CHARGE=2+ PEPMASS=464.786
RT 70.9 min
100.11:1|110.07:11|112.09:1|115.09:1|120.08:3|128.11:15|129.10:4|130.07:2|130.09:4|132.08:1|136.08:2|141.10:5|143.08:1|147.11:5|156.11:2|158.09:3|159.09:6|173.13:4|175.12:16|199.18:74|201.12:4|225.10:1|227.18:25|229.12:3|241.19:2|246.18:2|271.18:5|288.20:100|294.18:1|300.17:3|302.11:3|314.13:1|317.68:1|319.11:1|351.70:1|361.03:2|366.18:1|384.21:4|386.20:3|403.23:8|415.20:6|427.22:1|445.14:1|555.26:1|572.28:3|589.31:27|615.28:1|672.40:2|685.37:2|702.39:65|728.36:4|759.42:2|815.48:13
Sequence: IIIWDIR (0.99)
PTMs: none | Monoisotopic mass: 927.5542 Da | Intensity explained: 80% | Neutral mass: 927.557 Da | Order not fixed by the main ion series: none
Interpreted peaks: 112.09: R-NH3 immonium, 158.09: y1-NH3, 159.09: W immonium, 175.12: y1, 199.18: a2, 201.12: internal DI-CO, 227.18: b2, 229.12: internal DI, 271.18: y2-NH3, 288.20: y2, 300.17: internal IW, 302.11: internal WD, 351.70: y5^2+, 386.20: y3-NH3, 403.23: y3, 415.20: internal IWD, 572.28: y4-NH3, 589.31: y4, 685.37: y5-NH3, 702.39: y5, 815.48: y6

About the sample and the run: The sample comes from Drosophila melanogaster. Digestion of the proteins employed trypsin. Fragmentation was carried out by HCD, with Q Exactive as the instrument.